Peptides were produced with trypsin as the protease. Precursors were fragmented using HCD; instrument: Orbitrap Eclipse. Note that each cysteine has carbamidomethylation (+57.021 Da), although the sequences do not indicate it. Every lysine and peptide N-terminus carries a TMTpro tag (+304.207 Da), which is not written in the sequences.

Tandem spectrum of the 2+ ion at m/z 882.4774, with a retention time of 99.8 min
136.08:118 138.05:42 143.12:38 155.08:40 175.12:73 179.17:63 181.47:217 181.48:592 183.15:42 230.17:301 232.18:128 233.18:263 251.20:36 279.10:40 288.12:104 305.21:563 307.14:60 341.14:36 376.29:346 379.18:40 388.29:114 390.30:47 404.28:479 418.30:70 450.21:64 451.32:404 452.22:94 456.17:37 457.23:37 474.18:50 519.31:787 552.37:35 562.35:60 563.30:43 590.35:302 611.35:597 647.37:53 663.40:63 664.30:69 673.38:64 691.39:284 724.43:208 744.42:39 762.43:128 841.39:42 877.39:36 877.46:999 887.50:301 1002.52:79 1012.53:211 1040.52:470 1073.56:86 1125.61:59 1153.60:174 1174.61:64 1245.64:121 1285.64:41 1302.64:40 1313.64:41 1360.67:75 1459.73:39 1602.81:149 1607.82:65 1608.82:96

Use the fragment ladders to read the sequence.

Precursor at m/z 882.4774 and 2+, hence neutral mass 1762.940 Da.

Take water plus a proton (19.018) as the start and read the y series from the C-terminus:
y1 451.32: +432.30 = K(+304.21)
y2 611.35: +160.03 = C(+57.02)
y3 724.43: +113.08 = L/I
y4 887.50: +163.07 = Y
y5 1002.52: +115.02 = D
y6 1073.56: +71.04 = A
y7 1174.61: +101.05 = T
y8 1245.64: +71.03 = A
y9 1360.67: +115.03 = D
Whole peptide (MH+) minus the last y ion: 403.28 = V with the terminal +304.21

For the b series, read from the N-terminus and start from a proton (1.007):
b1 404.28: +403.27 = V with the terminal +304.21
b2 519.31: +115.03 = D
b3 590.35: +71.04 = A
b4 691.39: +101.04 = T
b5 762.43: +71.04 = A
b6 877.46: +115.03 = D
b7 1040.52: +163.06 = Y
b8 1153.60: +113.08 = L/I
b9 1313.64: +160.04 = C(+57.02)
Last b -> MH+ - H2O (whole peptide): 432.30 = K(+304.21)

The sequence assigned to this spectrum is VDATADYICK, and its computed mass is 1762.942 Da. The mass differences alone cannot distinguish L from I.

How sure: 0.99
Ions assigned: 451.32 (y1) | 611.35 (y2) | 724.43 (y3) | 887.50 (y4) | 1002.52 (y5) | 1073.56 (y6) | 1174.61 (y7) | 1245.64 (y8) | 1360.67 (y9) | 404.28 (b1) | 519.31 (b2) | 590.35 (b3) | 691.39 (b4) | 762.43 (b5) | 877.46 (b6) | 1040.52 (b7) | 1153.60 (b8) | 1313.64 (b9) | 673.38 (b4-H2O) | 744.42 (b5-H2O) | 376.29 (a1) | 562.35 (a3) | 663.40 (a4) | 1012.53 (a7) | 1125.61 (a8) | 1285.64 (a9) | 279.10 (internal DY) | 288.12 (internal DAT) | 136.08 (imm Y) | 305.21 (tag ion)